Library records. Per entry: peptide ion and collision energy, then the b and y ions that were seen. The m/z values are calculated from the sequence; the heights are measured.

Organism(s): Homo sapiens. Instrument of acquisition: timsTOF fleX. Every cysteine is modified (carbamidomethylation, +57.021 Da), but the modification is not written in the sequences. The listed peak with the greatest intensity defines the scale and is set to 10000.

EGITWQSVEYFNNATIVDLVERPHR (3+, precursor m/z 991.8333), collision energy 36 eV
401.203, Intensität 6846 [b4]
587.282, Intensität 8154 [b5]
703.399, Intensität 8589 [y12++]
715.341, Intensität 8911 [b6]
760.421, Intensität 8589 [y13++]
802.373, Intensität 7065 [b7]
817.442, Intensität 8589 [y14++]
890.976, Intensität 10000 [y15++]
901.441, Intensität 6196 [b8]
1037.029, Intensität 6304 [y17++]
1193.547, Intensität 4890 [b10]
1194.109, Intensität 4783 [y20++]
1287.148, Intensität 9131 [y21++]
1337.672, Intensität 7935 [y22++]

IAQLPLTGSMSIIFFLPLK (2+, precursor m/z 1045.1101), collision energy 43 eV
313.187, Intensität 1782 [b3]
357.250, Intensität 2114 [y3]
426.271, Intensität 10000 [b4]
470.334, Intensität 6284 [y4]
523.324, Intensität 1389 [b5]
617.402, Intensität 2417 [y5]
636.408, Intensität 2417 [b6]
737.456, Intensität 3745 [b7]
764.471, Intensität 3745 [y6]
794.477, Intensität 2085 [b8]
877.555, Intensität 2175 [y7]
881.509, Intensität 1541 [b9]
1012.550, Intensität 2598 [b10]
1077.671, Intensität 1481 [y9]
1099.582, Intensität 815 [b11]
1208.711, Intensität 1360 [y10]
1212.666, Intensität 1268 [b12]
1295.743, Intensität 332 [y11]
1325.750, Intensität 1510 [b13]
1352.765, Intensität 2054 [y12]
1453.812, Intensität 936 [y13]
1566.896, Intensität 2810 [y14]
1663.949, Intensität 2024 [y15]

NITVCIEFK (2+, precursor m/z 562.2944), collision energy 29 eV
228.134, Intensität 10000 [b2]
294.181, Intensität 3411 [y2]
423.224, Intensität 4236 [y3]
536.308, Intensität 3411 [y4]
696.339, Intensität 7119 [y5]
795.407, Intensität 4177 [y6]
896.455, Intensität 6821 [y7]
1009.539, Intensität 4294 [y8]

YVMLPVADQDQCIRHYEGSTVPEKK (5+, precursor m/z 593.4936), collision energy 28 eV
263.139, Intensität 3169 [b2]
275.208, Intensität 5410 [y2]
394.180, Intensität 3826 [b3]
404.250, Intensität 1584 [y3]
501.303, Intensität 5684 [y4]
507.264, Intensität 3552 [b4]
569.293, Intensität 3989 [y10++]
600.372, Intensität 2295 [y5]
604.316, Intensität 10000 [b5]
637.822, Intensität 5957 [y11++]
701.419, Intensität 2896 [y6]
703.385, Intensität 3005 [b6]
715.873, Intensität 4646 [y12++]
772.415, Intensität 4153 [y13++]
774.422, Intensität 656 [b7]
788.451, Intensität 3115 [y7]
845.408, Intensität 547 [b14++]
845.473, Intensität 4480 [y8]
916.460, Intensität 3716 [y15++]
973.973, Intensität 6118 [y16++]
974.515, Intensität 2131 [y9]
1038.002, Intensität 3936 [y17++]
1095.516, Intensität 3389 [y18++]
1131.034, Intensität 4043 [y19++]
1132.534, Intensität 8472 [b10]
1137.579, Intensität 1311 [y10]
1180.569, Intensität 2732 [y20++]
1260.593, Intensität 2186 [b11]
1274.638, Intensität 2622 [y11]

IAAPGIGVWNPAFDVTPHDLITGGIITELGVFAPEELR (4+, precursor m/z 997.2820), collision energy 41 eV
256.166, Intensität 1611 [b3]
410.240, Intensität 2556 [b5]
431.227, Intensität 3889 [y7++]
523.324, Intensität 1722 [b6]
565.814, Intensität 3945 [y10++]
580.345, Intensität 3000 [b7]
643.341, Intensität 10000 [y5]
679.414, Intensität 5054 [b8]
680.859, Intensität 3057 [y12++]
714.378, Intensität 3611 [y6]
737.401, Intensität 4221 [y13++]
861.446, Intensität 4834 [y7]
865.493, Intensität 2834 [b9]
960.515, Intensität 8169 [y8]
979.536, Intensität 4443 [b10]
1017.536, Intensität 7778 [y9]
1036.534, Intensität 4277 [b20++]
1072.086, Intensität 3501 [y20++]
1093.076, Intensität 3999 [b21++]
1130.620, Intensität 3723 [y10]
1143.599, Intensität 4666 [b22++]
1200.621, Intensität 4666 [b24++]
1257.163, Intensität 4111 [b25++]
1259.663, Intensität 3279 [y11]
1289.200, Intensität 3167 [y24++]
1313.705, Intensität 3833 [b26++]
1360.711, Intensität 3279 [y12]
1364.229, Intensität 2278 [b27++]
1409.721, Intensität 3445 [b14]
1428.750, Intensität 2666 [b28++]
1513.803, Intensität 3333 [b30++]

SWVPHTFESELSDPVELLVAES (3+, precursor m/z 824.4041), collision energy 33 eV
235.092, Intensität 1394 [y2]
274.119, Intensität 1920 [b2]
306.130, Intensität 1195 [y3]
373.187, Intensität 2262 [b3]
405.198, Intensität 1821 [y4]
470.240, Intensität 654 [b4]
492.732, Intensität 1124 [b8++]
518.282, Intensität 1180 [y5]
536.248, Intensität 1621 [b9++]
600.770, Intensität 6641 [b10++]
607.299, Intensität 1621 [b5]
631.366, Intensität 1835 [y6]
657.312, Intensität 7568 [b11++]
700.828, Intensität 3755 [b12++]
708.346, Intensität 868 [b6]
758.341, Intensität 10000 [b13++]
760.409, Intensität 1409 [y7]
806.868, Intensität 1522 [b14++]
855.415, Intensität 1010 [b7]
856.402, Intensität 726 [b15++]
859.477, Intensität 782 [y8]
920.923, Intensität 2275 [b16++]
956.530, Intensität 5405 [y9]
977.465, Intensität 2915 [b17++]
984.457, Intensität 1877 [b8]
1034.007, Intensität 3171 [b18++]
1050.013, Intensität 1138 [y19++]
1071.489, Intensität 2134 [b9]
1071.557, Intensität 3242 [y10]
1083.541, Intensität 2177 [b19++]
1099.547, Intensität 2020 [y20++]
1119.060, Intensität 1465 [b20++]
1158.589, Intensität 4907 [y11]
1183.581, Intensität 668 [b21++]
1200.532, Intensität 1963 [b10]
1271.673, Intensität 1522 [y12]
1313.616, Intensität 512 [b11]
1400.648, Intensität 668 [b12]
1487.748, Intensität 768 [y14]
1515.675, Intensität 299 [b13]

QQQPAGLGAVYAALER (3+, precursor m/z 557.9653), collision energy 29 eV
257.124, Intensität 2966 [b2]
385.183, Intensität 2281 [b3]
417.246, Intensität 3081 [y3]
482.236, Intensität 2091 [b4]
488.283, Intensität 3535 [y4]
553.273, Intensität 3308 [b5]
559.320, Intensität 5132 [y5]
560.311, Intensität 2737 [y11++]
610.294, Intensität 1863 [b6]
644.356, Intensität 2966 [y13++]
722.383, Intensität 10000 [y6]
723.378, Intensität 2966 [b7]
780.400, Intensität 8364 [b8]
821.452, Intensität 3347 [y7]
851.437, Intensität 2661 [b9]
892.489, Intensität 2053 [y8]
949.510, Intensität 2585 [y9]
950.505, Intensität 4790 [b10]
1119.616, Intensität 3042 [y11]
1184.606, Intensität 608 [b12]

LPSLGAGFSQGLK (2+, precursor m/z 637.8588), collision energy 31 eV
411.260, Intensität 4158 [b4]
532.309, Intensität 10000 [y5]
736.399, Intensität 7305 [y7]
807.436, Intensität 1686 [y8]
864.457, Intensität 1461 [y9]
977.541, Intensität 5283 [y10]
1064.573, Intensität 5283 [y11]

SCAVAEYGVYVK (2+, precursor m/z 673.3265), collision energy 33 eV
246.181, Intensität 154 [y2]
248.070, Intensität 1952 [b2]
319.107, Intensität 6177 [b3]
409.245, Intensität 1343 [y3]
418.175, Intensität 2576 [b4]
489.213, Intensität 762 [b5]
508.313, Intensität 215 [y4]
565.334, Intensität 1787 [y5]
618.255, Intensität 558 [b6]
728.398, Intensität 2888 [y6]
781.319, Intensität 270 [b7]
838.340, Intensität 468 [b8]
857.440, Intensität 3755 [y7]
928.477, Intensität 10000 [y8]
937.408, Intensität 294 [b9]
1027.546, Intensität 3845 [y9]
1098.583, Intensität 4636 [y10]
1100.472, Intensität 275 [b10]
1199.540, Intensität 174 [b11]
1258.614, Intensität 66 [y11]

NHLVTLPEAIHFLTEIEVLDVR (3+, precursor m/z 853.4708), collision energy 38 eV
252.109, Intensität 4856 [b2]
274.187, Intensität 5073 [y2]
365.193, Intensität 8042 [b3]
389.214, Intensität 4131 [y3]
452.748, Intensität 8042 [b8++]
464.262, Intensität 4639 [b4]
502.298, Intensität 5508 [y4]
593.838, Intensität 5435 [y10++]
601.367, Intensität 942 [y5]
613.338, Intensität 5146 [b11++]
678.393, Intensität 5723 [b6]
686.872, Intensität 7393 [b12++]
730.409, Intensität 3262 [y6]
735.901, Intensität 3767 [y12++]
743.414, Intensität 4204 [b13++]
792.443, Intensität 5654 [y13++]
793.938, Intensität 10000 [b14++]
827.962, Intensität 9419 [y14++]
843.493, Intensität 4927 [y7]
904.489, Intensität 2754 [b8]
941.009, Intensität 4421 [y16++]
972.536, Intensität 1812 [y8]
975.526, Intensität 5361 [b9]
979.523, Intensität 4421 [b17++]
1029.057, Intensität 5220 [b18++]
1048.075, Intensität 4275 [y18++]
1073.584, Intensität 6377 [y9]
1088.610, Intensität 3044 [b10]
1097.609, Intensität 8911 [y19++]
1143.112, Intensität 5508 [b20++]
1154.152, Intensität 7534 [y20++]
1186.668, Intensität 4058 [y10]
1225.669, Intensität 724 [b11]
1333.736, Intensität 2319 [y11]

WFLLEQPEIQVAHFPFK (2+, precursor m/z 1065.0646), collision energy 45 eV
334.155, Intensität 5176 [b2]
391.234, Intensität 2238 [y3]
447.239, Intensität 3286 [b3]
538.302, Intensität 1888 [y4]
560.323, Intensität 10000 [b4]
675.361, Intensität 6714 [y5]
689.366, Intensität 699 [b5]
746.398, Intensität 3286 [y6]
817.424, Intensität 3286 [b6]
845.467, Intensität 5386 [y7]
914.477, Intensität 4336 [b7]
973.525, Intensität 6504 [y8]
1043.520, Intensität 4055 [b8]
1086.609, Intensität 1049 [y9]
1215.652, Intensität 3076 [y10]
1312.705, Intensität 2238 [y11]
1440.763, Intensität 2448 [y12]

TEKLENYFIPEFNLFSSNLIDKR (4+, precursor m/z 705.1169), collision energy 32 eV
303.214, Intensität 6392 [y2]
727.394, Intensität 10000 [y12++]
840.441, Intensität 8867 [y14++]
845.484, Intensität 6597 [y7]
878.425, Intensität 5156 [b7]
932.516, Intensität 7837 [y8]
1025.494, Intensität 5259 [b8]
1079.584, Intensität 7837 [y9]
1138.578, Intensität 2166 [b9]